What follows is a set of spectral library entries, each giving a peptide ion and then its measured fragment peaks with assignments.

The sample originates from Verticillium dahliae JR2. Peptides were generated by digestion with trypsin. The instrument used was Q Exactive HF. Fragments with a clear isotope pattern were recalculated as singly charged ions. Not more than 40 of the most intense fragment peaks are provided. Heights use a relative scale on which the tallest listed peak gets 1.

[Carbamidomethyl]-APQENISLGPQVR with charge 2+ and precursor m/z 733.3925
101.071 (0.20) <a1>
115.087 (0.05)
153.102 (0.11)
175.119 (0.14) <y1>
181.097 (0.05)
198.124 (0.21) <a2>
226.119 (0.35) <b2>
258.109 (0.05) <internal QE>
274.188 (0.04) <y2>
309.156 (0.07)
354.177 (0.06) <b3>
355.162 (0.16) <internal PQE>
438.197 (0.05)
469.203 (0.12) <internal PQEN>
483.220 (0.12) <b4>
499.299 (0.19) <y4>
539.297 (0.04) <y5-NH3>
552.243 (0.11)
556.320 (0.65) <y5>
582.287 (0.10) <internal PQENI>
597.262 (0.18) <b5>
611.831 (0.05) <y11-H2O++>
665.328 (0.07)
669.380 (0.31)
669.864 (0.18)
670.413 (0.05)
710.346 (0.13) <b6>
756.437 (1.00) <y7>
779.365 (0.04) <b7-H2O>
869.520 (0.31) <y8>
983.562 (0.44) <y9>
1095.586 (0.04) <y10-NH3>
1112.606 (0.50) <y10>
1223.643 (0.13) <y11-NH3>
1240.665 (0.33) <y11>
1302.685 (0.07)
1320.693 (0.17) <y12-NH3>
1332.692 (0.05)
1337.718 (0.16) <y12>
1349.719 (0.04)
Match probability: 90%

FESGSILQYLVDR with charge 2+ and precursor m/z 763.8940
111.045 (0.05)
120.081 (0.84) <F immonium>
129.055 (0.13)
129.103 (0.07)
131.070 (0.06)
133.086 (0.93)
136.076 (0.09) <Y immonium>
155.070 (0.18)
173.081 (0.19)
175.119 (0.31) <y1>
177.113 (0.20)
186.091 (0.15)
200.139 (0.09)
201.123 (0.06) <internal SI>
215.139 (0.05)
217.106 (0.10)
235.108 (0.07)
242.150 (0.06) <internal LQ>
249.123 (0.81) <a2>
277.118 (1.00) <b2>
290.146 (0.11) <y2>
299.171 (0.06)
327.166 (0.10)
364.152 (0.08) <b3>
368.157 (0.08)
389.215 (0.14) <y3>
390.203 (0.19)
502.299 (0.14) <y4>
665.362 (0.32) <y5>
776.397 (0.06) <y6-NH3>
793.420 (0.41) <y6>
822.510 (0.17)
823.515 (0.17)
872.496 (0.06)
906.505 (0.75) <y7>
1019.592 (0.17) <y8>
1020.574 (0.07)
1106.620 (0.15) <y9>
1163.642 (0.22) <y10>
1250.674 (0.76) <y11>
Match probability: 99%

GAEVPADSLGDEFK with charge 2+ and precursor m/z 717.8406
101.071 (0.14) <a2>
102.055 (0.11) <E immonium>
120.081 (0.05) <F immonium>
129.066 (0.48) <b2>
129.102 (0.05) <y1-H2O>
130.050 (0.01)
130.087 (0.02) <y1-NH3>
136.076 (0.03)
141.103 (0.05) <internal PA-CO>
147.113 (0.03) <y1>
169.097 (0.04) <internal PA>
175.119 (0.01)
183.113 (0.09) <internal SL-H2O>
201.123 (0.05) <internal SL>
229.118 (0.06) <internal EV>
230.113 (0.06) <a3>
237.134 (0.02)
258.108 (0.75) <b3>
284.124 (0.06) <internal PAD>
294.181 (0.05) <y2>
311.172 (0.03)
312.155 (0.03)
329.182 (0.10) <a4>
350.218 (0.01)
357.177 (0.05) <b4>
371.155 (0.03) <internal PADS>
405.213 (0.01) <y3-H2O>
423.225 (0.01) <y3>
595.272 (0.09) <y5>
638.278 (0.01)
656.287 (0.07)
708.355 (0.03) <y6>
785.331 (0.06)
795.387 (0.09) <y7>
910.416 (0.10) <y8>
932.396 (0.02)
981.451 (0.09) <y9>
1060.493 (0.04) <y10-H2O>
1060.507 (0.01)
1078.505 (1.00) <y10>
Match probability: 99%

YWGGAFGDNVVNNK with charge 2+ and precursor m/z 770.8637
120.081 (0.08) <F immonium>
129.102 (0.30) <y1-H2O>
130.050 (0.32)
130.065 (0.12)
132.081 (0.08)
136.076 (0.39) <Y immonium>
147.076 (0.39)
159.092 (0.29) <W immonium>
173.129 (0.14)
175.119 (0.12)
184.108 (0.12)
187.087 (0.12)
191.082 (0.60)
201.123 (0.18)
240.099 (0.07)
241.081 (0.21)
258.108 (0.29)
261.155 (0.08) <y2>
315.182 (0.15)
322.155 (0.51) <a2>
343.176 (0.11)
350.150 (0.23) <b2>
375.199 (0.23) <y3>
387.152 (0.08)
474.269 (0.21) <y4>
557.223 (0.13)
859.430 (0.23) <y8>
1006.495 (0.19) <y9>
1077.534 (0.08) <y10>
1134.549 (0.07) <y11>
1191.574 (0.49) <y12>
1300.531 (0.31)
1371.567 (0.63)
1470.632 (0.12)
1495.741 (0.18)
1539.787 (1.00)
1553.672 (0.47)
1741.882 (0.09)
1869.946 (0.09)
1969.025 (0.20)
Match probability: 99%